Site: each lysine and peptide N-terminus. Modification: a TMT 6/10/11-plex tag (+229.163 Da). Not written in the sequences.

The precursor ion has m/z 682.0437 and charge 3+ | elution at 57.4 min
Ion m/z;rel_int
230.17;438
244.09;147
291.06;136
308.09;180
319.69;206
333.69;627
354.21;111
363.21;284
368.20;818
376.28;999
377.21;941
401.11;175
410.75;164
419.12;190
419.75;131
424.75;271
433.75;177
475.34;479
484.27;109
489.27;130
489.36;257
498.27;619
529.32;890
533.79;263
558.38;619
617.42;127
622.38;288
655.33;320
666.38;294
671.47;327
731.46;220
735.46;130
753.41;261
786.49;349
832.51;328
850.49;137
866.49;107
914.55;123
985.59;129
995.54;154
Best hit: IADHSLEAQDIM(ox)VK (confident, 99%)
Elemental formula: C83[13C]8H152N20[15N]2O28S
Monoisotopic mass: 2043.1076 Da
Backbone bonds with an ion: 11 of 13
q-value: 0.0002
Protein match: Ryanodine receptor (RyR, Q24498)
Protein positions: 3335-3348
Observed mass: 2043.109 Da
Residues whose order the peaks leave open: I1-D3
Ion assignments: 230.17 = tag ion, 244.09 = internal-QD, 333.69 = b(4)^2, 368.20 = b(5)-H2O^2, 376.28 = y(1), 377.21 = b(5)^2, 424.75 = b(6)-H2O^2, 433.75 = b(6)^2, 475.34 = y(2), 489.27 = b(7)-H2O^2, 498.27 = b(7)^2, 529.32 = b(3), 533.79 = b(8)^2, 558.38 = y(3)-CH4SO, 622.38 = y(3), 655.33 = b(10)^2, 666.38 = b(4), 671.47 = y(4)-CH4SO, 735.46 = y(4), 753.41 = b(5), 786.49 = y(5)-CH4SO, 850.49 = y(5), 866.49 = b(6), 914.55 = y(6)-CH4SO, 985.59 = y(7)-CH4SO, 995.54 = b(7)

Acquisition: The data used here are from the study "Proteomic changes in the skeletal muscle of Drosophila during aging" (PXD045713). Biological source: Drosophila melanogaster. Sample conditions: run type: fraction series; strain: w1118; material: thorax (skeletal muscle), male; mixed conditions: age 1 week and 8 weeks; fraction: 14. Peptides were produced with trypsin as the protease. Tandem mass spectra were obtained on Orbitrap Fusion by means of HCD fragmentation.